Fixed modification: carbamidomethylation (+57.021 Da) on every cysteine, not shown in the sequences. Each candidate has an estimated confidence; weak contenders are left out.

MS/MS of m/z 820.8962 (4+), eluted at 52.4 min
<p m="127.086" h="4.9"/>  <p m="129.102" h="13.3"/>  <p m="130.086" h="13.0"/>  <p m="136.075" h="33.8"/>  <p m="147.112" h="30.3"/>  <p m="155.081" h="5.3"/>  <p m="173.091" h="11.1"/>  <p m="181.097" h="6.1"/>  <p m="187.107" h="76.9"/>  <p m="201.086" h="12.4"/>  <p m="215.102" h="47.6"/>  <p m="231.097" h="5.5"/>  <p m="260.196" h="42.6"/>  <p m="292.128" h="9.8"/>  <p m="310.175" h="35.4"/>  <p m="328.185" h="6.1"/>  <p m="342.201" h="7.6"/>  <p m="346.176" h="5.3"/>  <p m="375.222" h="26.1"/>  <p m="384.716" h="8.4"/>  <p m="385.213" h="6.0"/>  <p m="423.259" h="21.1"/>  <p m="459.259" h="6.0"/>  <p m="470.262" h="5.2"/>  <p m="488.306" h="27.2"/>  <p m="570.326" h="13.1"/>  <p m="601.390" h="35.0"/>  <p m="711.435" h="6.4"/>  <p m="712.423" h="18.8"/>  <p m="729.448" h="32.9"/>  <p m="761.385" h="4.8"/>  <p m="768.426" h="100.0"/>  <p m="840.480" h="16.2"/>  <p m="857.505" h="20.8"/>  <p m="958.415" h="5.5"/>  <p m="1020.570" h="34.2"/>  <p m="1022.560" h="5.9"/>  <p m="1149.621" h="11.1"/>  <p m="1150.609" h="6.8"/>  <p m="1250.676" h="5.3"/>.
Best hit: [Acetyl]-LEEEICQIWGETKCQNAEYKQLLDIK [0.60]; else anything else [0.40]
Interpreted peaks: y1-18 = 129.102; y1-17 = 130.086; Imm-Y = 136.075; y1 = 147.112; y2 = 260.196; int LLD = 342.201; y3 = 375.222; int QLLD = 470.262; y4 = 488.306; y5 = 601.390; y6-18 = 711.435; y6-17 = 712.423; y6 = 729.448

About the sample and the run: The sample was obtained from Homo sapiens. The technique used to fragment the peptides was HCD.